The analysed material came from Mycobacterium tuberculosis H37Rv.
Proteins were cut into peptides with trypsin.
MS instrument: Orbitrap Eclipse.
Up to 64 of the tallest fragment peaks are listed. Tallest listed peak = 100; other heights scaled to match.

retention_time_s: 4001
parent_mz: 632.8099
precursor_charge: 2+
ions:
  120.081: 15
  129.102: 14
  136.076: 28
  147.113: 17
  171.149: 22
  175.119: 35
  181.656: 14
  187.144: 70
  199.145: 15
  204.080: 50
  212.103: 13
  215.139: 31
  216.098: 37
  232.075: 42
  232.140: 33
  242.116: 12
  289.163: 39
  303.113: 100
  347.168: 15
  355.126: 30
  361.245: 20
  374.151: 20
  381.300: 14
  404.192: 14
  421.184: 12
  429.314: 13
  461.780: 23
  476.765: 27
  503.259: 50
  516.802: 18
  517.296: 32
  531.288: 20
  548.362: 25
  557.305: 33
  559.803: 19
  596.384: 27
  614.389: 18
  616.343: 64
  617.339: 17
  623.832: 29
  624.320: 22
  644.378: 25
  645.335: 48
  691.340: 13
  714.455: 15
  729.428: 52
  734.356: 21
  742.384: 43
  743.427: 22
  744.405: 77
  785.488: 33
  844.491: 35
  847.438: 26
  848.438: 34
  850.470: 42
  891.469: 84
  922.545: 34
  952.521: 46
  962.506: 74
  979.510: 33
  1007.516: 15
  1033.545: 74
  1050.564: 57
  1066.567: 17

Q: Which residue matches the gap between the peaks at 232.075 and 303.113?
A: Subtraction gives 71.038, which matches the residue mass of alanine (A) (71.037).

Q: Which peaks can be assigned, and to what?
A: 120.081 -> imm. F, 175.119 -> y1, 204.080 -> a2, 232.075 -> b2, 232.140 -> y2, 303.113 -> b3, 374.151 -> b4, 531.288 -> y5, 645.335 -> y6, 744.405 -> y7, 891.469 -> y8, 962.506 -> y9, 1033.545 -> y10

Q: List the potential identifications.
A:
* C[+57.0215]AAAFVNGIEGR (prob. 99%)
Probably mixed in: VVNPLGQPIDGR (2+, m/z 632.85): 199.145 -> b2, 347.168 -> y3, 557.305 -> y5, 742.384 -> y7, 952.521 -> y9, 1066.567 -> y10